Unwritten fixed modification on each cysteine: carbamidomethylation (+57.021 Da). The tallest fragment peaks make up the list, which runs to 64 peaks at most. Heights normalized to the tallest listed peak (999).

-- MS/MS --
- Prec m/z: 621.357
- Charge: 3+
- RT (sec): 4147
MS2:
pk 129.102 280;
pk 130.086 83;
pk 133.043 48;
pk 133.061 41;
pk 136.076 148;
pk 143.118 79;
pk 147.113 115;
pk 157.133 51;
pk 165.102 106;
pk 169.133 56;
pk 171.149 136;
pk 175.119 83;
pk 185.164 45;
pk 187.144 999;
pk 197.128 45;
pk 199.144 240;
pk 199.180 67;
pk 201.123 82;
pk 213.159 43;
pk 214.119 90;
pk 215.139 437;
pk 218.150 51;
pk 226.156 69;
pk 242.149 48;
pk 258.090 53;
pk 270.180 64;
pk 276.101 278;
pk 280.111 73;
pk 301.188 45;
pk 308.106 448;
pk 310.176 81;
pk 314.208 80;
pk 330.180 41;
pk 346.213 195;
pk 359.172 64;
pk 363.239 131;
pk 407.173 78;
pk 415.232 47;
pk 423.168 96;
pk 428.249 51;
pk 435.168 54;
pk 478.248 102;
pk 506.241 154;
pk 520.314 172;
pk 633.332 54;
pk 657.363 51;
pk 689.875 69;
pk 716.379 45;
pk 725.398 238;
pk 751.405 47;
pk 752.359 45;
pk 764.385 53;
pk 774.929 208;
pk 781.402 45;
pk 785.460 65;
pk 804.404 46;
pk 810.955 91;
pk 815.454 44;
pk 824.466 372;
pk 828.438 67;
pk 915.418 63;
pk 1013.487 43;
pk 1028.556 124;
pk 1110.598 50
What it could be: {"TIVVAIEDHVKHPLYK": 0.99}
Modified residues: none
Chemical formula: C87H140N22O23
Theoretical neutral mass: 1861.0462 Da
Matched intensity: 54%
Backbone bonds with an ion: 10 of 15
Interpreted peaks:
  129.10 y(1)-H2O
  130.09 y(1)-NH3
  136.08 Y immonium
  147.11 y(1)
  171.15 int VV-CO
  185.16 int IV-CO
  187.14 a(2)
  197.13 b(2)-H2O
  199.14 int VV
  213.16 int IV
  215.14 b(2)
  270.18 int VVA
  310.18 y(2)
  314.21 b(3)
  520.31 y(4)
  633.33 y(10)^2+
  657.36 y(5)
  689.88 y(11)^2+
  716.38 y(12)-H2O^2+
  725.40 y(12)^2+
  774.93 y(13)^2+
  785.46 y(6)
  815.45 y(14)-H2O^2+
  824.47 y(14)^2+

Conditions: Proteins were subjected to digestion with trypsin.